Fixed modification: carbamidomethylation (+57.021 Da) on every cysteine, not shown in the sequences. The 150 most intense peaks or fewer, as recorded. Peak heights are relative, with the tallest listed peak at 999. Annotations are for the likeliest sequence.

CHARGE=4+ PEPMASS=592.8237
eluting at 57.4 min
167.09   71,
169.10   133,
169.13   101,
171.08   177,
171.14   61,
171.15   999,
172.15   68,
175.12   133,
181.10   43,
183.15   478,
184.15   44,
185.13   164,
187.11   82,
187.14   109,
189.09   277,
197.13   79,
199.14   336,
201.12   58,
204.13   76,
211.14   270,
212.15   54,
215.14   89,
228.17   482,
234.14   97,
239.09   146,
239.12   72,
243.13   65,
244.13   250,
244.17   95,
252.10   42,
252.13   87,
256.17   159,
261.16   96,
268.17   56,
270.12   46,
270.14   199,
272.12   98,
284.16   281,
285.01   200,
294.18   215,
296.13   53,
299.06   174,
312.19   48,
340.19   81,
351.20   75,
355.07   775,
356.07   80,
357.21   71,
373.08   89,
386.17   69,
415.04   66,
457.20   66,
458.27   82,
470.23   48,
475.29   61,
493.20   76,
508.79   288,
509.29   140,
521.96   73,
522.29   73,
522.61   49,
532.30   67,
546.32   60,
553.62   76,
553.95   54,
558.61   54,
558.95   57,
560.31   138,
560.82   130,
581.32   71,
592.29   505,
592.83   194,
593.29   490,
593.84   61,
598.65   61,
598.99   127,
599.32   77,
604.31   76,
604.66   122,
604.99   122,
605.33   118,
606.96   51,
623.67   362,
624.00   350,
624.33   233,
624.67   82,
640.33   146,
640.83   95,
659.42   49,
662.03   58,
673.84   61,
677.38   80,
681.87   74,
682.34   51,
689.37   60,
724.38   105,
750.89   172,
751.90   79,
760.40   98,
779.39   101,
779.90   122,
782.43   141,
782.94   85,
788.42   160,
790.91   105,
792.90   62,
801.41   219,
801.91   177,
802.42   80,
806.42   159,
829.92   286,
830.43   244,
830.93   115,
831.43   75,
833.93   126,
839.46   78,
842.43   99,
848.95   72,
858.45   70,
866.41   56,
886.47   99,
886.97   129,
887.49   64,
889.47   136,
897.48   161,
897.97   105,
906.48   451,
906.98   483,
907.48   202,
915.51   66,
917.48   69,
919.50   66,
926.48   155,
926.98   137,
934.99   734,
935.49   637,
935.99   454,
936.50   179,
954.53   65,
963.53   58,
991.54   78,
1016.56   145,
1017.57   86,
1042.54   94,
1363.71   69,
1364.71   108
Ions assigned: a2 at 171.15 | y14^2 at 934.99 | y14^2 M+1 at 935.49 | y14^2 M+2 at 935.99 | y14^3 at 623.67 | y14^3 M+1 at 624.00 | b2 at 199.14 | y12^2 at 829.92 | y12^2 M+1 at 830.43 | y14^3 M+2 at 624.33 | y2 at 294.18 | p^4 at 592.83 | y14^2 M+3 at 936.50 | y14-NH3^2 at 926.48 | y14-NH3^2 M+1 at 926.98 | y13^2 M+1 at 886.97 | y11^2 M+1 at 779.90 | y12^2 M+2 at 830.93 | y11^2 at 779.39 | y13^2 at 886.47 | y14^3 M+3 at 624.67 | y7 at 991.54 | y12^3 at 553.62 | y12^2 M+3 at 831.43 | a2 M+1 at 172.15 | b12^2 at 689.37 | b3-H2O at 268.17
Plausible peptides:
#1 VVSTLPITHQDWLRGK(glut)EFK, 35%
#2 other, 65%
Observed mass: 2367.266 Da

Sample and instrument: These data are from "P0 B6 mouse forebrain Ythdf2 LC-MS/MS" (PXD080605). The specimen is from Mus musculus. The study identifies proteins that interact with the m6A reader Ythdf2 in newborn (P0) mouse forebrain, and asks how m6A loss changes these interactions. Forebrain lysates from Mettl14 Nestin-Cre conditional knockout and wild-type mice were immunoprecipitated with an anti-Ythdf2 antibody or with control IgG, and the bound proteins were analysed by LC-MS/MS. Forebrain lysate co-immunoprecipitated with Ythdf2 antibody or IgG on Protein A/G Dynabeads; SDS-PAGE, in-gel reduction, alkylation and trypsin/Lys-C digestion; C18 cleanup; nanoLC (PepMap C18, 50 cm) on a Q Exactive Plus. The sample: strain: C57BL/6; material: forebrain; time: postnatal day 0; genotype: Mettl14 conditional knockout (Nestin-Cre); treatment: Ythdf2 antibody pull-down; extract: co-immunoprecipitation, in-gel digest. Proteolysis was carried out with trypsin. Spectra were acquired by HCD fragmentation; the instrument was Q Exactive Plus.